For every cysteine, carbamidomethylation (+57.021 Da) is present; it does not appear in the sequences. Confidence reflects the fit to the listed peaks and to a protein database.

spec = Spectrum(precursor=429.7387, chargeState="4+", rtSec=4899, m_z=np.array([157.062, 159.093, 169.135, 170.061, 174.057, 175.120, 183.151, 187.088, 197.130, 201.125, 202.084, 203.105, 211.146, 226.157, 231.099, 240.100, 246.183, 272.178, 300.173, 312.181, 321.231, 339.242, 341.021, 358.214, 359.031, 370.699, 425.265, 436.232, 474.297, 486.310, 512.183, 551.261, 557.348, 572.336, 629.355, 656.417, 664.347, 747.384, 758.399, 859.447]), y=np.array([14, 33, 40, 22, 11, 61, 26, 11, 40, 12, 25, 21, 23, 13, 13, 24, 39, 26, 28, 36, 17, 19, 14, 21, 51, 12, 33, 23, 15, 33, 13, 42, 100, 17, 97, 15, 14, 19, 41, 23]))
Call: KPLFAVSNTEGFLHR (99%)
Mods: none
Theoretical neutral mass: 1714.9155 Da
Matched intensity: 57%
Cleavages seen: 12 of 14
Fragment matches: b5 = 557.348, y5 = 629.355, y1 = 175.120, y6 = 758.399, y2 = 312.181, b4 = 486.310, y3 = 425.265, int(PL-CO) = 183.151, int(SN) = 202.084, int(PL) = 211.146, y7 = 859.447, int(PLF) = 358.214, int(TE-CO) = 203.105, b3 = 339.242, y4 = 572.336, b3-H2O = 321.231, b6 = 656.417, b2 = 226.157, int(TE) = 231.099, y6-H2O++ = 370.699

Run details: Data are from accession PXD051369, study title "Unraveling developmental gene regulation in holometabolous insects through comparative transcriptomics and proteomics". The sample derives from Bombyx mori. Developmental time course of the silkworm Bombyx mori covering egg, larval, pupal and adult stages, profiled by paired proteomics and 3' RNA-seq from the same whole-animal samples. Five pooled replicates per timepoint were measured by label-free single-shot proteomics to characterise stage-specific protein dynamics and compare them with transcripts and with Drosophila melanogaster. Conditions of this sample: material: whole animal; time: egg, freshly laid (white); stage: egg. The digestion used trypsin. Spectra were acquired by HCD fragmentation; the instrument was Orbitrap Exploris 480.